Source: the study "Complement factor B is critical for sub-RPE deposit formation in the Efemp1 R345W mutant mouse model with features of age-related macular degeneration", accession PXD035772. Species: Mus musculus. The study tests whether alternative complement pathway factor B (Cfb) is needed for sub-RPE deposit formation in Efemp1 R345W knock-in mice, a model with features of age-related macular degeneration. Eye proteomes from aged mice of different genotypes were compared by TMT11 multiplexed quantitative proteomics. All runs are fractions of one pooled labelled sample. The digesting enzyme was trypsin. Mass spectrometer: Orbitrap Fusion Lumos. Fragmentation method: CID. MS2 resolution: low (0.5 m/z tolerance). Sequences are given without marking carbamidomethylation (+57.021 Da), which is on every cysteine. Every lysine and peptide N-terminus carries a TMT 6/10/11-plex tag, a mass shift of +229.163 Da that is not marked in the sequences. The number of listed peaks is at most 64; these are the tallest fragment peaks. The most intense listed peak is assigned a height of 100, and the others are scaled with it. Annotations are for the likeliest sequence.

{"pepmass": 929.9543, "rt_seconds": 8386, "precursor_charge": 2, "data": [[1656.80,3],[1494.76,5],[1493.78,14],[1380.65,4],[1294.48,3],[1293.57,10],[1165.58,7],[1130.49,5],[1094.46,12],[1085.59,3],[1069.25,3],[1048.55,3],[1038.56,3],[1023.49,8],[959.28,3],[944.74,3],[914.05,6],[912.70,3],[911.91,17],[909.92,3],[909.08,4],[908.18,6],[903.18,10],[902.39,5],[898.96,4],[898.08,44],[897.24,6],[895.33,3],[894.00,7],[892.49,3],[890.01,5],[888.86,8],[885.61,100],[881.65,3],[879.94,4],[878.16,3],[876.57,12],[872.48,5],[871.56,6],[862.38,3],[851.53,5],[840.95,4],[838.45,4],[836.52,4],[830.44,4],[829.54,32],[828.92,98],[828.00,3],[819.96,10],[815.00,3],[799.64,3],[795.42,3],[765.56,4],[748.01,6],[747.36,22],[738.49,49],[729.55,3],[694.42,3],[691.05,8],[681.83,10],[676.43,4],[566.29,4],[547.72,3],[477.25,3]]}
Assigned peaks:
  566.29 y5
  694.42 y6 +Q
  765.56 y7 +A
  836.52 y8 +A
  838.45 b6
  895.33 b7 +G
  1023.49 b9 +GA
  1094.46 b10 +A
  1165.58 b11 +A
  1293.57 b12 +Q
  1380.65 b13 +S
  1493.78 b14 +L
  1656.80 b15 +Y
  676.43 y6-H2O
  747.36 y7-H2O
  1294.48 b12 M+1
  1494.76 b14 M+1
Peptide call: YEGSGDGGAAAQSLYIA
Match confidence: high, 90%
Modifications: only the fixed ones
Molecular formula: C78[13C]4H124N19[15N]O29
Theoretical neutral mass: 1857.8948 Da
Precursor mass error: -0.4 ppm
Cleavages seen: 9 of 16
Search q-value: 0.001
Species: Mus musculus
Precursor neutral mass: 1857.894 Da
Termini: one end was not made by the enzyme
Order not shown by the fragments: Y1-D6, G8-A9, I16-A17